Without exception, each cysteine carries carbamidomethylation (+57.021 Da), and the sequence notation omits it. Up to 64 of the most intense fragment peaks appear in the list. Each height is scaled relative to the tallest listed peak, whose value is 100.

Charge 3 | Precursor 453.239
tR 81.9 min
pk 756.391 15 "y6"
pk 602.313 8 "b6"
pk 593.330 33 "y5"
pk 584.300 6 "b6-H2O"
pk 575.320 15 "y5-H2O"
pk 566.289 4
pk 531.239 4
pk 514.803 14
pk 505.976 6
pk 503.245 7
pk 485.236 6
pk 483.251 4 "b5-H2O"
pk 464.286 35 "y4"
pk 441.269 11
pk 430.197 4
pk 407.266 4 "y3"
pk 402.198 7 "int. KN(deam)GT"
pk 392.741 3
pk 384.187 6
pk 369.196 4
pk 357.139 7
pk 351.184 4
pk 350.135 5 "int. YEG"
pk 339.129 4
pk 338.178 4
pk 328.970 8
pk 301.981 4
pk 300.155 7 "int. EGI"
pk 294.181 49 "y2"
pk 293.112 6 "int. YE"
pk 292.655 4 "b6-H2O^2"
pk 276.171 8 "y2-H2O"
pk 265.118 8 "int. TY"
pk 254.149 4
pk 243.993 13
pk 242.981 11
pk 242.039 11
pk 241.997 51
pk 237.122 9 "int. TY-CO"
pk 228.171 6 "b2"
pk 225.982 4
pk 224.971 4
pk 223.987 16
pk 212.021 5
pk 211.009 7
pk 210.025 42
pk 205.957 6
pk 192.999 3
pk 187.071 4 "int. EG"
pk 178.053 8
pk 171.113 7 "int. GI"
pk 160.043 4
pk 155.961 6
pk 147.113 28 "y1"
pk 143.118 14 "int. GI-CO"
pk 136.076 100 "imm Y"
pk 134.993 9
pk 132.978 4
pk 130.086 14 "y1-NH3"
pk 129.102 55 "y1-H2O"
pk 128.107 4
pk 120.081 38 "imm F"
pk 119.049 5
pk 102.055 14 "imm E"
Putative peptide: VKN(deam)GTTYEGIFK (strong)
Chemical formula: C62H96N14O20; Monoisotopic mass: 1356.6925 Da; Matched intensity: 61%; Bonds covered: 7 of 11; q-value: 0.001; Protein: Ataxin-2-like protein (Atxn2l, Q7TQH0); Position in protein: 137-148; Taxon: Mus musculus

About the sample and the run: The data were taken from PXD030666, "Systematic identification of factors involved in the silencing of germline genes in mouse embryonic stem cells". Species: Mus musculus. The sample: material: embryonic stem cells; genotype: Usp7 knockout; treatment: anti-USP7 immunoprecipitation; extract: USP7 immunoprecipitate. Cleavage enzyme: trypsin. Instrument | Q Exactive Plus.